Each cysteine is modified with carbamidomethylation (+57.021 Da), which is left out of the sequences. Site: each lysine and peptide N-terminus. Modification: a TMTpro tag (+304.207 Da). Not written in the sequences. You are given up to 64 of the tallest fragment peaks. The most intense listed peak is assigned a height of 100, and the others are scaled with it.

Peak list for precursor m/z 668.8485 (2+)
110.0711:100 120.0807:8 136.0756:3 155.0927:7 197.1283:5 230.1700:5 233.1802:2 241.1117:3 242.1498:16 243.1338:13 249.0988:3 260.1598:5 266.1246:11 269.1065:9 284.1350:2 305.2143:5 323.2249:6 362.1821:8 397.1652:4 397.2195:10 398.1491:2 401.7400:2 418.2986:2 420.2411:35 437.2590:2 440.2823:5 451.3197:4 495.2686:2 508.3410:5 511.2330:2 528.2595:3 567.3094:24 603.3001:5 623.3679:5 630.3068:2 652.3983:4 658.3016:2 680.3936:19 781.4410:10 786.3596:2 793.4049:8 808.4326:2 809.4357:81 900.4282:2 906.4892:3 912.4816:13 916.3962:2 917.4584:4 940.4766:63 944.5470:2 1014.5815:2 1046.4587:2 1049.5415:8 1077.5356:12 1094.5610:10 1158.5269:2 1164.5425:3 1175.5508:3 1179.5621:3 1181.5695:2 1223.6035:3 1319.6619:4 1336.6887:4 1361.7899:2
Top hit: N(+0.98)FLEMHQL (secure)
Precursor mass error: +0.5 ppm
Cleavages seen: 7 of 7
Neutral mass: 1335.682 Da
Stretches of unproven order: none
Annotation: y2 (260.1598), y3 (397.2195), y4 (528.2595), y7 (917.4584), b1 (420.2411), b2 (567.3094), b3 (680.3936), b4 (809.4357), b5 (940.4766), b6 (1077.5356), b7++ (603.3001), y2-H2O (242.1498), y2-NH3 (243.1338), y4-NH3 (511.2330), y7-NH3 (900.4282), a3 (652.3983), a4 (781.4410), a5 (912.4816), a6 (1049.5415), precursor (1336.6887), int MH-CO (241.1117), int HQ (266.1246), int MH (269.1065), int MHQ (397.1652), int EMH (398.1491), Imm-H (110.0711), Imm-F (120.0807), intact tag (305.2143)

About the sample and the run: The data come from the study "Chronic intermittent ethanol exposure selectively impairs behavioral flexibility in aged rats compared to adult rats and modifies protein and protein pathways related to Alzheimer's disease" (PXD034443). Species sampled: Rattus norvegicus. Recorded for this sample: material: hippocampus; time: young adult (8 weeks old at start); tmt mix: ethanol gavage and water gavage rats; fraction: 20. Proteins were proteolysed with trypsin. Spectra were acquired on Q Exactive HF.